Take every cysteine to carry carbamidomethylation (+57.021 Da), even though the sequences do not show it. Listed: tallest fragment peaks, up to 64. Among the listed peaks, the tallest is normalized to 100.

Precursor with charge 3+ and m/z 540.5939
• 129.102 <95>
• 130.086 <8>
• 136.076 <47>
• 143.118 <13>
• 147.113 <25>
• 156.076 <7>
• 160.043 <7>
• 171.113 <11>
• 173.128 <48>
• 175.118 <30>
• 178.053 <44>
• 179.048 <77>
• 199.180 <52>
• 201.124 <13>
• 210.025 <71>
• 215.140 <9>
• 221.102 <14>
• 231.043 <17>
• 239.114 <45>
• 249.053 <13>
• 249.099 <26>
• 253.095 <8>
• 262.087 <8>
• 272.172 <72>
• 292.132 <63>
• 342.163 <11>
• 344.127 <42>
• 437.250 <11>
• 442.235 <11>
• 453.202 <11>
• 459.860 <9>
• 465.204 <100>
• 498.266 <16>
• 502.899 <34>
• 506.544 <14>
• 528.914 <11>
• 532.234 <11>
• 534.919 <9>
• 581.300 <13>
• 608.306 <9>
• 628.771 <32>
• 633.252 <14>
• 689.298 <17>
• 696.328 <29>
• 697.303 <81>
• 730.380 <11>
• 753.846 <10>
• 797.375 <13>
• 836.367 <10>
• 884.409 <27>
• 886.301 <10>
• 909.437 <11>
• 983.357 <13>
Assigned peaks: 147.113 = y1+, 581.300 = y4+, 696.328 = y5+, 797.375 = y6+, 884.409 = y7+, 628.771 = y10++, 697.303 = y11++, 465.204 = y11+++, 753.846 = y12++, 502.899 = y12+++, 608.306 = b5+, 129.102 = y1-H2O+, 130.086 = y1-NH3+, 199.180 = a2+, 534.919 = p-NH3+++, 136.076 = immonium Y
Plausible peptides:
1. LLHDEQSTDDRYK: 99%
PTMs: none; Explained intensity: 41%; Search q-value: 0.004; Measured neutral mass: 1618.760 Da

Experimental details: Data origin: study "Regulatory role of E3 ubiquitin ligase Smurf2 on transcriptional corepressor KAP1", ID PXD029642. Organism(s): Homo sapiens. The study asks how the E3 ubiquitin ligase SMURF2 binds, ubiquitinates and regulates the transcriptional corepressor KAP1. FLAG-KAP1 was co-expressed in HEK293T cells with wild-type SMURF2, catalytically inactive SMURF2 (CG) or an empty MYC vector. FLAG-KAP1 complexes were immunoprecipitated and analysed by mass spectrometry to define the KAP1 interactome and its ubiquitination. Sample details: strain: HEK293T; material: cells; genotype: FLAG-KAP1 overexpression. Enzyme used for proteolysis: trypsin. The peptide ions were fragmented by HCD; the mass spectrometer was Q Exactive.